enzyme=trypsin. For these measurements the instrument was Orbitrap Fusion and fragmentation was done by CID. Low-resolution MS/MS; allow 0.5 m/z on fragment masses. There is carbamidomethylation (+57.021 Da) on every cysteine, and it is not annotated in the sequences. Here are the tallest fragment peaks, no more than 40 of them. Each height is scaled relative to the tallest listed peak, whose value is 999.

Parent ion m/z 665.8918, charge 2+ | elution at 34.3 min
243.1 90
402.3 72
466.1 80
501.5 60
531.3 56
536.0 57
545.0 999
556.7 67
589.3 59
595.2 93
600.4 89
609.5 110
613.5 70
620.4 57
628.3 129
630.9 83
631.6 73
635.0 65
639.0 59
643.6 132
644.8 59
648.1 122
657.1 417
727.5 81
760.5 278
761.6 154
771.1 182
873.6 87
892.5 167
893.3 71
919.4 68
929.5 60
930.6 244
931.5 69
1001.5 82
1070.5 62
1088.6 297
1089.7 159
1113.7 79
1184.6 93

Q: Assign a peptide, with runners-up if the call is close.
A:
- IESAGLTKEALAK [0.99]

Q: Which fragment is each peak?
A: 545.0 = y11(2+), 657.1 = parent-H2O(2+), 1088.6 = y11, 760.5 = y7, 930.6 = y9, 1089.7 = y11+i, 761.6 = y7+i, 609.5 = y12(2+), 1184.6 = b12, 243.1 = b2, 600.4 = y12-H2O(2+), 873.6 = y8, 1001.5 = y10, 466.1 = y9(2+), 1113.7 = b11, 402.3 = y4, 931.5 = y9+i, 1070.5 = y11-H2O, 501.5 = y10(2+), 929.5 = b9, 531.3 = y5

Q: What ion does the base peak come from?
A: It is y11(2+) at m/z 545.0: the last 11 residues (SAGLTKEALAK), charge 2+.

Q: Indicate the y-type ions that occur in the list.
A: y4, y5, y7, y8, y9, y10, y11 and y12.

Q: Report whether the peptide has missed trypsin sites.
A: Cleavage did not occur after K8; the total is 1.